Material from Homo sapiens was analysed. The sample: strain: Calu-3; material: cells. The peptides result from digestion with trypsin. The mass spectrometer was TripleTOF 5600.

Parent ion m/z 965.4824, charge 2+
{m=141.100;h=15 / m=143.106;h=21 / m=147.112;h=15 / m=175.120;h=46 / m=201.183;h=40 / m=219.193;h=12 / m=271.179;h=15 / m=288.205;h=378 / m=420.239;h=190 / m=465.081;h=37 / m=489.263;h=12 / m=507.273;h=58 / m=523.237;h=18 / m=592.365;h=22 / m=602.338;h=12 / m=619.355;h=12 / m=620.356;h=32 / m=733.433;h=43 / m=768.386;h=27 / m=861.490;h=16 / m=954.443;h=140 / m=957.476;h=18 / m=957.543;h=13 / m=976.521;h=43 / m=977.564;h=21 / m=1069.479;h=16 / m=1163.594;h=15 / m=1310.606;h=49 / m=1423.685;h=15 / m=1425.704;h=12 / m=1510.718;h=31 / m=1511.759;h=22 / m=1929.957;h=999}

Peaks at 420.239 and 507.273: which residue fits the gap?
The gap equals 87.034 and corresponds to serine (S), which has a residue mass of 87.032.

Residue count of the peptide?
Its length is 14 residues.

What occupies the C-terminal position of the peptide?
R (arginine).

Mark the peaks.
y1	175.120
y2-NH3	271.179
y2	288.205
b1	420.239
b2-H2O	489.263
b2	507.273
a3	592.365
b3-H2O	602.338
b3	620.356
b4	733.433
y6	768.386
b5	861.490
y8	954.443
b6	976.521
y9	1069.479
y11	1310.606
y12	1423.685
y13	1510.718
precursor	1929.957

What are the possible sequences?
(itraq8)-DSLLQDGEFSMDLR - 99%